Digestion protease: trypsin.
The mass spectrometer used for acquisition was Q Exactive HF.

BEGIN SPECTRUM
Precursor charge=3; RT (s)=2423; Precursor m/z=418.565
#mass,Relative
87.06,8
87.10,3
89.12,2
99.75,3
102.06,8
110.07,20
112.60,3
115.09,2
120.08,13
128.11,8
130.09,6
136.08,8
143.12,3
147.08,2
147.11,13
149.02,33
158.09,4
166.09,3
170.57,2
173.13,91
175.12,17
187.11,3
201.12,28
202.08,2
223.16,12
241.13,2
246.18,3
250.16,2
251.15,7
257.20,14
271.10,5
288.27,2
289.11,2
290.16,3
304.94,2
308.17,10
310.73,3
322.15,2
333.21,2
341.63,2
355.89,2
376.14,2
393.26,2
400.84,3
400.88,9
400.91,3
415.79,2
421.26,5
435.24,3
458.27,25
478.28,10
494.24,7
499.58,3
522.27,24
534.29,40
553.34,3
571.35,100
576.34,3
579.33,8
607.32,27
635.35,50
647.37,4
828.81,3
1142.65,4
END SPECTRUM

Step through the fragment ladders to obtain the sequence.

A neutral mass of 1252.673 Da follows from the precursor at m/z 418.565 with charge 3+.

Stepping through the y ions from the C-terminus, beginning from water plus a proton (19.018):
y1 147.11: +128.09 = K
y2 246.18: +99.07 = V
y3 333.21: +87.03 = S
y5 534.29: +201.08 = a gap consistent with N + S
y6 647.37: +113.08 = L/I
MH+ - last y ion: 606.31 = a gap of unknown composition

For the b series, read from the N-terminus and start from a proton (1.007):
b2 251.15: +250.14 = a gap consistent with H + L/I
b3 308.17: +57.02 = G
b4 421.26: +113.09 = L/I
b5 478.28: +57.02 = G
b6 607.32: +129.04 = E

What the steps support is (250.14 Da)GLGEL(201.08 Da)SVK; they leave the rest open. Any L could be I.

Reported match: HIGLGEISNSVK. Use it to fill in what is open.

250.14 = HI (calculated 250.143)
201.08 = SN (calculated 201.075)
Peptide mass: 1252.678 Da (calculated).

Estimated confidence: 0.99
Peak identities: y5 534.29, b6 607.32, imm. H 110.07, y1 147.11, a2 223.16, b3 308.17, b5 478.28, a6 579.33, imm. E 102.06, imm. N 87.06, b2 251.15, y1-17 130.09, b4 421.26, int. SNS-18 271.10, y6 647.37, y2 246.18, b3-18 290.16, a4 393.26, int. SNS 289.11, y3 333.21